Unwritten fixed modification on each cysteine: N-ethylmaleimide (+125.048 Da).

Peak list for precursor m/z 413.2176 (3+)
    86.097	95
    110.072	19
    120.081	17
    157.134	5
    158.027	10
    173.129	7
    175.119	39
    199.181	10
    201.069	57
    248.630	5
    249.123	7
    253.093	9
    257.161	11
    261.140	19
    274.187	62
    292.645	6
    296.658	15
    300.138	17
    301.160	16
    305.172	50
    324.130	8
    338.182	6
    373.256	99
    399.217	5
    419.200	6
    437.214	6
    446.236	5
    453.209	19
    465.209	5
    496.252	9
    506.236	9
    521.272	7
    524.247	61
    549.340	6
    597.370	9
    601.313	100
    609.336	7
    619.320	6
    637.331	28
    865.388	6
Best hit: SIHDAICVVR
Confidence: about even
Alternative assignments: SLHDALCVVR (about even)
Mass alone cannot separate the I and L versions.
Neutral mass: 1236.631 Da
Peak assignments for the leading candidate: 601.313 (y4), 373.256 (y3), 86.097 (Imm-L/I), 274.187 (y2), 524.247 (b5), 175.119 (y1), 637.331 (b6), 453.209 (b4), 110.072 (Imm-H), 301.160 (y4++), 257.161 (y2-NH3), 496.252 (a5), 506.236 (b5-H2O), 253.093 (int HD), 324.130 (int HDA), 609.336 (a6), 173.129 (a2), 437.214 (int IHDA), 338.182 (b3), 619.320 (b6-H2O), 292.645 (y4-NH3++), 865.388 (b7)

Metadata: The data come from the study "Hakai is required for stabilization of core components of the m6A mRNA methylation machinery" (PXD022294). Sample organism: Drosophila melanogaster. Experimental condition: strain: S2R+; material: cells; silac mix: Hakai knockdown (heavy) vs lacZ control knockdown (light), forward. Proteolysis: trypsin. How were the spectra acquired? On Q Exactive Plus, using HCD.